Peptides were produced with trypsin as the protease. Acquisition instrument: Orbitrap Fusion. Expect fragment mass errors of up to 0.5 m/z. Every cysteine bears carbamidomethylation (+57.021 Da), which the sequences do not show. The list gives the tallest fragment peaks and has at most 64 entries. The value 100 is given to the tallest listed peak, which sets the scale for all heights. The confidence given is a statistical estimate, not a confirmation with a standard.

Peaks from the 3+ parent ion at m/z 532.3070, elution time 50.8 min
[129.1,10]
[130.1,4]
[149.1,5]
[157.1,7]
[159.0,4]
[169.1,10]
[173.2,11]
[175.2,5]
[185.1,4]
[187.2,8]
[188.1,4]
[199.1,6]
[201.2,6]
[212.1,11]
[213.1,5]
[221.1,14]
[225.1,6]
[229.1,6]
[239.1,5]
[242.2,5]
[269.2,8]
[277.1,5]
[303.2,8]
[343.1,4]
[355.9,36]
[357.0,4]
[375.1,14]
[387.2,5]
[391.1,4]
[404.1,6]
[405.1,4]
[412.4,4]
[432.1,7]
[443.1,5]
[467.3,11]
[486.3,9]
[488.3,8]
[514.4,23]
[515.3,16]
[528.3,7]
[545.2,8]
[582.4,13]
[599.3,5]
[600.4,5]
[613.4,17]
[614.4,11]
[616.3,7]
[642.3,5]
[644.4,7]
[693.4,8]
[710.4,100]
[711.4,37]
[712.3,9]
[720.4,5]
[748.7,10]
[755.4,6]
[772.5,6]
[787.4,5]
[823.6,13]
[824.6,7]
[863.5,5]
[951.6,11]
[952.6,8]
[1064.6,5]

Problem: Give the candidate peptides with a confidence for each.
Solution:
  VGPNYLQLPVNRPK: 0.99

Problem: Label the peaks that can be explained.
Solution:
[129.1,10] a2 or y1-18
[130.1,4] n/a
[149.1,5] n/a
[157.1,7] b2
[159.0,4] n/a
[169.1,10] n/a
[173.2,11] n/a
[175.2,5] n/a
[185.1,4] n/a
[187.2,8] n/a
[188.1,4] n/a
[199.1,6] n/a
[201.2,6] n/a
[212.1,11] n/a
[213.1,5] n/a
[221.1,14] n/a
[225.1,6] n/a
[229.1,6] n/a
[239.1,5] n/a
[242.2,5] n/a
[269.2,8] n/a
[277.1,5] n/a
[303.2,8] n/a
[343.1,4] n/a
[355.9,36] y9(3+) or y6(2+)
[357.0,4] n/a
[375.1,14] n/a
[387.2,5] n/a
[391.1,4] n/a
[404.1,6] n/a
[405.1,4] n/a
[412.4,4] y7(2+)
[432.1,7] n/a
[443.1,5] n/a
[467.3,11] n/a
[486.3,9] n/a
[488.3,8] n/a
[514.4,23] y4
[515.3,16] n/a
[528.3,7] n/a
[545.2,8] n/a
[582.4,13] n/a
[599.3,5] n/a
[600.4,5] n/a
[613.4,17] y5
[614.4,11] n/a
[616.3,7] n/a
[642.3,5] n/a
[644.4,7] b6
[693.4,8] y6-17
[710.4,100] y6
[711.4,37] y6 iso1
[712.3,9] n/a
[720.4,5] n/a
[748.7,10] y13(2+)
[755.4,6] b7-17
[772.5,6] b7
[787.4,5] n/a
[823.6,13] y7
[824.6,7] y7 iso1
[863.5,5] n/a
[951.6,11] y8
[952.6,8] y8 iso1
[1064.6,5] n/a

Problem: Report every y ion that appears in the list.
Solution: y4, y5, y6, y7, y8 and y13.